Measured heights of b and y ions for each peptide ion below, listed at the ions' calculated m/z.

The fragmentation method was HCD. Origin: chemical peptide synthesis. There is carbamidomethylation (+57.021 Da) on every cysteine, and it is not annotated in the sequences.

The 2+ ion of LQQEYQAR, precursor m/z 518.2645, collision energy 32
175.119=0.060 [y1]
242.150=0.270 [b2]
246.156=0.090 [y2]
370.208=0.030 [b3]
374.215=0.080 [y3]
461.723=0.010 [y7^2]
537.278=0.230 [y4]
666.321=0.270 [y5]
794.379=1.000 [y6]
922.438=0.050 [y7]

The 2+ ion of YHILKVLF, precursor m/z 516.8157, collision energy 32
166.086=0.300 [y1]
279.170=0.270 [y2]
301.130=1.000 [b2]
414.214=0.300 [b3]
434.276=0.170 [b7^2]
435.284=0.400 [y7^2]
527.298=0.120 [b4]
619.418=0.140 [y5]
655.393=0.100 [b5]
754.461=0.170 [b6]

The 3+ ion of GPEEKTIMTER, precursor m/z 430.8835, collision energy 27
155.081=0.250 [b2]
175.119=0.450 [y1]
284.124=0.050 [b3]
304.162=0.100 [y2]
405.209=0.700 [y3]
439.742=0.150 [y7^2]
504.263=0.100 [y8^2]
536.250=1.000 [y4]
541.262=0.050 [b5]
568.784=0.300 [y9^2]
642.309=0.150 [b6]
649.334=0.200 [y5]
750.381=0.200 [y6]
755.393=0.100 [b7]

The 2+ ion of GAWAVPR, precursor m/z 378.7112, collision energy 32
129.066=0.060 [b2]
175.119=0.140 [y1]
272.172=0.250 [y2]
314.682=0.010 [y5^2]
315.145=0.060 [b3]
371.240=0.260 [y3]
386.182=0.020 [b4]
442.277=1.000 [y4]
628.357=0.250 [y5]

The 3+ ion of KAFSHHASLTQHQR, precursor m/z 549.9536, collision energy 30
175.119=0.163 [y1]
303.178=0.116 [y2]
354.682=0.209 [b6^2]
390.201=0.326 [b7^2]
433.717=0.093 [b8^2]
435.233=0.116 [y7^2]
440.236=0.256 [y3]
470.752=0.070 [y8^2]
490.259=0.140 [b9^2]
539.281=0.395 [y9^2]
568.295=0.233 [y4]
571.299=0.256 [b5]
607.810=0.209 [y10^2]
651.327=0.186 [y11^2]
669.343=0.442 [y5]
673.342=0.070 [b12^2]
708.358=0.093 [b6]
724.861=0.512 [y12^2]
760.379=1.000 [y13^2]
782.427=0.163 [y6]
869.459=0.558 [y7]
940.496=0.419 [y8]

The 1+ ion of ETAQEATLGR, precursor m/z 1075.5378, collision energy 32
175.119=0.550 [y1]
345.224=0.160 [y3]
430.193=0.290 [b4]
446.272=0.150 [y4]
517.309=1.000 [y5]
559.236=0.240 [b5]
630.273=0.200 [b6]
845.448=0.140 [y8]
946.495=0.610 [y9]

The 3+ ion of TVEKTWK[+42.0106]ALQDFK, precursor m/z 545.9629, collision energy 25
147.113=0.020 [y1]
201.123=0.130 [b2]
294.181=0.090 [y2]
409.208=0.020 [y3]
446.250=0.010 [y7^2]
458.250=0.030 [b7^2]
493.769=0.020 [b8^2]
537.267=0.040 [y4]
650.351=0.050 [y5]
653.861=0.050 [y10^2]
718.383=1.000 [y11^2]
721.388=0.120 [y6]
745.388=0.010 [b6]
767.917=0.110 [y12^2]
891.493=0.030 [y7]
915.493=0.010 [b7]
986.531=0.020 [b8]
1077.573=0.020 [y8]
1178.620=0.040 [y9]